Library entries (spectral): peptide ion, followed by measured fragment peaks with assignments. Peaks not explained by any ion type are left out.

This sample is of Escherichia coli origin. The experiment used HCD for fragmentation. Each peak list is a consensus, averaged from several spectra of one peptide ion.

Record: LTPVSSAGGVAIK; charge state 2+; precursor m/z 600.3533
[84.081,8%] [imm(K-NH3)]
[86.097,42%] [imm(L/I)]
[129.102,14%] [y1-H2O]
[130.086,8%] [y1-NH3]
[147.113,19%] [y1]
[169.097,5%] [VS-H2O internal]
[171.113,3%] [VA internal]
[181.097,2%] [TP-H2O internal]
[187.108,3%] [VS internal]
[187.144,37%] [a2]
[197.128,57%] [b2-H2O]
[199.108,2%] [TP internal]
[215.139,21%] [b2]
[228.134,4%] [GVA internal]
[260.197,6%] [y2]
[266.150,3%] [PVS-H2O internal]
[284.160,14%] [PVS internal]
[294.181,4%] [b3-H2O]
[331.234,11%] [y3]
[371.192,2%] [PVSS internal]
[442.229,2%] [PVSSA internal]
[484.283,4%] [y11-H2O(2+)]
[487.324,3%] [y5]
[493.287,19%] [y11(2+)]
[544.346,12%] [y6]
[615.384,10%] [y7]
[702.414,16%] [y8]
[771.435,3%] [y9-H2O]
[789.446,100%] [y9]
[888.515,19%] [y10]
[985.569,24%] [y11]
Probability: 99%

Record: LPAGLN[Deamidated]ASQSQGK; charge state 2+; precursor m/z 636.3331
[101.071,25%] [imm(Q)]
[129.102,81%] [y1-H2O]
[130.087,50%] [y1-NH3]
[147.113,100%] [y1]
[183.150,39%] [a2]
[186.124,14%] [y2-H2O]
[204.134,39%] [y2]
[211.144,36%] [b2]
[226.119,83%] [PAG internal]
[242.151,12%] [AGL internal]
[311.208,36%] [a4]
[315.168,22%] [y3-NH3]
[332.194,17%] [y3]
[339.204,29%] [b4]
[419.226,33%] [y4]
[454.232,11%] [PAGLN[Deamidated] internal]
[634.319,32%] [y6]
[705.352,41%] [y7]
[820.382,61%] [y8]
[990.489,32%] [y10]
[1061.526,40%] [y11]
Probability: 99%